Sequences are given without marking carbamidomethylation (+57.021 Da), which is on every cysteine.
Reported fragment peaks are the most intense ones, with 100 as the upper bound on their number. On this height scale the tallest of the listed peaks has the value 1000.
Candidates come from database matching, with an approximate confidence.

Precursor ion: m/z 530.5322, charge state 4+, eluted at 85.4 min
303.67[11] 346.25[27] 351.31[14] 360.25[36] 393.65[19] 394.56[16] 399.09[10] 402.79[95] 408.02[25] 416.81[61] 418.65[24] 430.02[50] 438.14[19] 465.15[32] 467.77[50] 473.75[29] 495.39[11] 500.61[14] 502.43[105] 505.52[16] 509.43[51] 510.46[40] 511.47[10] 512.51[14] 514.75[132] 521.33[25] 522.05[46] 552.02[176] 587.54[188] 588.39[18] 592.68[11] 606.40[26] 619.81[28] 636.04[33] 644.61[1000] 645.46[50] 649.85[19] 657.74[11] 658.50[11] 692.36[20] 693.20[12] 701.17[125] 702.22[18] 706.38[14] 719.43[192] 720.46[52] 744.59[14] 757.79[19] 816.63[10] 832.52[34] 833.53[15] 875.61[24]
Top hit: M[+15.9949]NKTDLINAVAEQADLTKK - 0.99
Mods: oxidation on M1; Calculated mass: 2118.0991 Da; Share of listed intensity explained: 66%; Protein's organism: Staphylococcus aureus; Neutral mass: 2118.100 Da
Fragment ions:
360.25: b6(2+)
416.81: b7(2+)
502.43: y9(2+)
509.43: b9(2+)
552.02: y10(2+)
587.54: y11(2+)
606.40: b5
644.61: y12(2+)
701.17: y13(2+)
719.43: b6
720.46: b6 13C
832.52: b7
833.53: b7 13C

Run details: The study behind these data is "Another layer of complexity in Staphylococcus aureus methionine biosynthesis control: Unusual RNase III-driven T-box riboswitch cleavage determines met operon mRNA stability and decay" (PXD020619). The sample comes from Staphylococcus aureus subsp. aureus str. Newman. Enzymatic digestion was performed using trypsin. These are CID spectra. Fragment masses are of low resolution, good to about 0.5 m/z.